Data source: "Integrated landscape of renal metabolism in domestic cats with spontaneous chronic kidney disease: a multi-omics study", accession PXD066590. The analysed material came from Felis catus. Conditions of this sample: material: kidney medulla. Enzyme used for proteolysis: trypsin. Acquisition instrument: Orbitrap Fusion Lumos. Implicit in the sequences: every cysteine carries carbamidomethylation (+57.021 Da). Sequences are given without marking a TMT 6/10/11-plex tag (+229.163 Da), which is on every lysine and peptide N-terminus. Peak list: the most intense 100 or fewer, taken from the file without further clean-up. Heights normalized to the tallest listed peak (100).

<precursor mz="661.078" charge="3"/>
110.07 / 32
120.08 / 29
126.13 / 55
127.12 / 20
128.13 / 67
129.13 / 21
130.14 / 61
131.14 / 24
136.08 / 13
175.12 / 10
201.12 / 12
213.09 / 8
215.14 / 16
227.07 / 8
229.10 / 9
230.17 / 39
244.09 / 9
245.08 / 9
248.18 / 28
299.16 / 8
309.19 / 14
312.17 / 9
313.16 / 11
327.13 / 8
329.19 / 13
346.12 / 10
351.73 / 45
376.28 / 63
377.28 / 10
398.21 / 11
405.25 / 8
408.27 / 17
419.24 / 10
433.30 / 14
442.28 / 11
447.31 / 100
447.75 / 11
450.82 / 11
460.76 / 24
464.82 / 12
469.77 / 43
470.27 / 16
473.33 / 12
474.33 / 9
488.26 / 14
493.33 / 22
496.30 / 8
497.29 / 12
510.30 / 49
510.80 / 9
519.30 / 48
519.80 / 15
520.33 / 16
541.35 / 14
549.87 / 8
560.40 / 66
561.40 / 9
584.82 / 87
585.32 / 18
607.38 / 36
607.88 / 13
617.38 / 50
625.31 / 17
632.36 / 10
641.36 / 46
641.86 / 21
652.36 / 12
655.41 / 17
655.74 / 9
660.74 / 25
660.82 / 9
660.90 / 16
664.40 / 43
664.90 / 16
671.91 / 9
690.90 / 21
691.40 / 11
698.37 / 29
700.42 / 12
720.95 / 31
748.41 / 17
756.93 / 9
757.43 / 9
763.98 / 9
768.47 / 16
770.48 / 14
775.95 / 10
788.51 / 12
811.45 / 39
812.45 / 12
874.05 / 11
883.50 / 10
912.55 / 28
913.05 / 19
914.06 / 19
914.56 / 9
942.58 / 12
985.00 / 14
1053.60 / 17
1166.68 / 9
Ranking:
1. KDLIGIDNLVIPGR [firm, 99%]
PTMs: only the fixed ones; Molecular formula: C84[13C]8H159N21[15N]2O24; Monoisotopic mass: 1980.2137 Da; Matched intensity: 32%; Source protein: FERM, ARHGEF and pleckstrin domain-containing protein 1 (FARP1, A0ABI7YJ78); Organism: Felis catus; Precursor neutral mass: 1980.212 Da; Order taken from the database: K1-D2, P12-G13
Ions assigned:
m/z 126.13: tag reporter
m/z 127.12: tag reporter
m/z 128.13: tag reporter
m/z 129.13: tag reporter
m/z 130.14: tag reporter
m/z 131.14: tag reporter
m/z 175.12: y1
m/z 230.17: tag ion
m/z 312.17: y3-NH3
m/z 329.19: y3
m/z 351.73: b2²⁺
m/z 408.27: b3²⁺
m/z 442.28: y4
m/z 464.82: b4²⁺
m/z 493.33: b5²⁺
m/z 541.35: y5
m/z 549.87: b6²⁺
m/z 607.38: b7²⁺
m/z 607.88: b7²⁺ iso1
m/z 655.41: p-NH3³⁺
m/z 655.74: p-NH3³⁺ iso1
m/z 664.40: b8²⁺
m/z 664.90: b8²⁺ iso1
m/z 720.95: b9²⁺
m/z 768.47: y7
m/z 770.48: b10²⁺
m/z 883.50: y8
m/z 1053.60: y10
m/z 1166.68: y11